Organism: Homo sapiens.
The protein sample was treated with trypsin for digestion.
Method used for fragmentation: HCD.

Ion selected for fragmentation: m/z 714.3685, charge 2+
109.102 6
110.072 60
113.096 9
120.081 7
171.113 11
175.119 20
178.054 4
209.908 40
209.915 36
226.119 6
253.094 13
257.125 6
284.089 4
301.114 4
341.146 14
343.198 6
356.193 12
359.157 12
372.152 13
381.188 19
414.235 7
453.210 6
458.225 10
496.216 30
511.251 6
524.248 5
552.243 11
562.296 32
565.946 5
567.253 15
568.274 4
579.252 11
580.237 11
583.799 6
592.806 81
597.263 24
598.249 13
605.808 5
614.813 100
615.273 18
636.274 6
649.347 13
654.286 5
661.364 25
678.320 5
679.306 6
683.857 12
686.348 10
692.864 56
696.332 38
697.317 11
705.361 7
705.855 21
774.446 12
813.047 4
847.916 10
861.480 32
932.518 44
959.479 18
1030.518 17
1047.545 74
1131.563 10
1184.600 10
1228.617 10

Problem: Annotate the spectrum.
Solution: {"175.119": "y1", "562.296": "y5", "661.364": "y6", "774.446": "y7", "861.480": "y8", "932.518": "y9", "1047.545": "y10", "1184.600": "y11", "592.806": "y11^2", "649.347": "y12^2", "381.188": "b3", "496.216": "b4", "567.253": "b5", "654.286": "b6", "1030.518": "y10-NH3", "583.799": "y11-H2O^2", "226.119": "b2-H2O", "636.274": "b6-H2O", "705.361": "parent-H2O^2", "705.855": "parent-NH3^2", "253.094": "int HD", "110.072": "imm(H)"}

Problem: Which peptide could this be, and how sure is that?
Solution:
1) (+43.01)-SIHDASLVSTAQR [very high]

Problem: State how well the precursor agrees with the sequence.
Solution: From the calculated m/z, 714.3655, an error of +4.2 ppm follows.

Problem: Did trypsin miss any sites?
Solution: None present.